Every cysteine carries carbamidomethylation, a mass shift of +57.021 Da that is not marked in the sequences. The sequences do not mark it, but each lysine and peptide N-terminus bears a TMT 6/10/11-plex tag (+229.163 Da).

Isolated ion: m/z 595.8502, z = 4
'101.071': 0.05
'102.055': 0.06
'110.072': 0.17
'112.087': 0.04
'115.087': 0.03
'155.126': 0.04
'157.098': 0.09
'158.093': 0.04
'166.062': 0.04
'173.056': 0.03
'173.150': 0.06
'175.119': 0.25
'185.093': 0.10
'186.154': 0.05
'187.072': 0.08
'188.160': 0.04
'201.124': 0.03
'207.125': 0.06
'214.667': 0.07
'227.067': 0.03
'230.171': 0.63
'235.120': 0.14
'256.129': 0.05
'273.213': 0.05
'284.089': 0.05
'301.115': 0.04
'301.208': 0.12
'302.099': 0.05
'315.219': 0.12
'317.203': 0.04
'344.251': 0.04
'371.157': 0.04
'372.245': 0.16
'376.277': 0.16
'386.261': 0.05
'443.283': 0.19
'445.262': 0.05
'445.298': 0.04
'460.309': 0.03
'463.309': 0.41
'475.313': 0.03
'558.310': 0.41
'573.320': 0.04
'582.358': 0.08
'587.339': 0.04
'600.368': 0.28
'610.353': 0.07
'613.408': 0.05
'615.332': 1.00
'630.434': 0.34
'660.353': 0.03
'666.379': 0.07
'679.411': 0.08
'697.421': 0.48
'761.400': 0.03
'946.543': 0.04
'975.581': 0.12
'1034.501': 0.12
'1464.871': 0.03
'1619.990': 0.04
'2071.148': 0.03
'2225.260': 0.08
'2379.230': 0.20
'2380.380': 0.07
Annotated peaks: Imm-Q = 101.071; Imm-R-NH3 = 112.087; y1-NH3 = 158.093; y1 = 175.119; whole tag = 230.171; b1 = 317.203; b2 = 445.262; b3 = 573.320; b4 = 660.353; b5 = 761.400; y11 = 1619.990; parent = 2380.380
Possible peptides:
  SQQSTPKTTVSSKTGR, good, 90%
Modifications: only the fixed ones | Mass error: +1.1 ppm | Cleavages seen: 6 of 15 | Source protein: Bromodomain adjacent to zinc finger domain protein 1A (BAZ1A, Q9NRL2) | Residues: 1298-1313 | Organism: Homo sapiens | Measured neutral mass: 2379.372 Da | Order not shown by the fragments: P6-G15

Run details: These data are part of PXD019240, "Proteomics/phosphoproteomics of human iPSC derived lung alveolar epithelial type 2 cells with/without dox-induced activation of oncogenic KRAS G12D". The specimen is from Homo sapiens. Conditions of this sample: strain: iPSC line with NKX2-1 GFP and SFTPC tdTomato reporters; material: iPSC-derived alveolar epithelial type 2 cells; genotype: doxycycline-inducible KRAS G12D in AAVS1; extract: whole proteome; tmt mix: doxycycline vs vehicle. The protein sample was treated with trypsin for digestion. Spectra were acquired on Q Exactive HF-X. Processing: isotope clusters collapsed and converted to charge 1; other peaks left as measured.